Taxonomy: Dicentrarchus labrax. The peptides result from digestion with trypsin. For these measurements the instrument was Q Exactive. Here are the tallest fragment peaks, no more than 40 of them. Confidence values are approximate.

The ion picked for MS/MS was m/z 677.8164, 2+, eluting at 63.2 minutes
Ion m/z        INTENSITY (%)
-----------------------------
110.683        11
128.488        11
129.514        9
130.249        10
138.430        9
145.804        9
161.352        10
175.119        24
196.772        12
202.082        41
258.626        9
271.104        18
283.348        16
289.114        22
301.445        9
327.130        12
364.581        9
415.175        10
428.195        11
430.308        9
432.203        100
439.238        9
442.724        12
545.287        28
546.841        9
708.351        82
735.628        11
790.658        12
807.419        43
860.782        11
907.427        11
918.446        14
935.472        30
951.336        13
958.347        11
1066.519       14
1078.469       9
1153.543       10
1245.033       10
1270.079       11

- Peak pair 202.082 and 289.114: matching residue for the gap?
  For a gap of 87.032, the match is serine (S), with residue mass 87.032.

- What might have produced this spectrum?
    SNSMQVYIPC[+57.0215]R, probability 0.99

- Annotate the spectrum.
    175.119 y1
  202.082 b2
  271.104 b3-H2O
  289.114 b3
  415.175 y3-NH3
  432.203 y3
  545.287 y4
  708.351 y5
  807.419 y6
  918.446 y7-NH3
  935.472 y7
  1066.519 y8
  1153.543 y9

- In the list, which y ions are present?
  y1, y3, y4, y5, y6, y7, y8 and y9.

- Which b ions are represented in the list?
  b2 and b3.